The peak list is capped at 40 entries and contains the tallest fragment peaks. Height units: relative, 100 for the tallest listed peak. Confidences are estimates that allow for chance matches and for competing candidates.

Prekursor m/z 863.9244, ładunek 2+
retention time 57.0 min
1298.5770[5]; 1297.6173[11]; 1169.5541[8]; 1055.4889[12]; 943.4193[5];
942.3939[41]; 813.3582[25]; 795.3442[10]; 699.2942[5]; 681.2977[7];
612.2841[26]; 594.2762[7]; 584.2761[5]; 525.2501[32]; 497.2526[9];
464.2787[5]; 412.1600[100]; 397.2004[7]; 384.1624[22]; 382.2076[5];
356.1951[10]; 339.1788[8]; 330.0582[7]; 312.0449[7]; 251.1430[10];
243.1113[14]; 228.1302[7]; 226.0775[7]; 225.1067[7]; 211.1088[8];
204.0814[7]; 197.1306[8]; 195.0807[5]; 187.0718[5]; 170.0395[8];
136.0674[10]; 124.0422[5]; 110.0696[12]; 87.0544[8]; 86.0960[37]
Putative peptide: (-17.03)-QYHLSSNEINQIINA
Probability correct: 0.99
PTMs: cyclisation to pyroglutamate on the N-terminus
Molecular formula: C75H115N21O26
Calculated monoisotopic mass: 1725.8322 Da
Precursor mass error: +1.2 ppm
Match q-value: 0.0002
Observed mass: 1725.834 Da
Peak labels:
- b3, 412.1600
- b8, 942.3939
- imm. L/I, 86.0960
- b4, 525.2501
- b5, 612.2841
- b7, 813.3582
- a3, 384.1624
- internal NQ, 243.1113
- b9, 1055.4889
- imm. H, 110.0696
- b11, 1297.6173
- b7-H2O, 795.3442
- internal INQ, 356.1951
- a4, 497.2526
- imm. N, 87.0544
- b10, 1169.5541
- b6-H2O, 681.2977
- b5-H2O, 594.2762
- b6, 699.2942
- y2-NH3, 187.0718

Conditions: Phosphoproteomic-style LC-MS/MS runs of what is probably Klebsiella pneumoniae, with peptides enriched by hydroxy acid-modified metal oxide chromatography (HAMMOC). Runs include enriched samples, a precipitate fraction and a magA-labelled sample set, each in duplicate. The enzyme used for digestion was trypsin.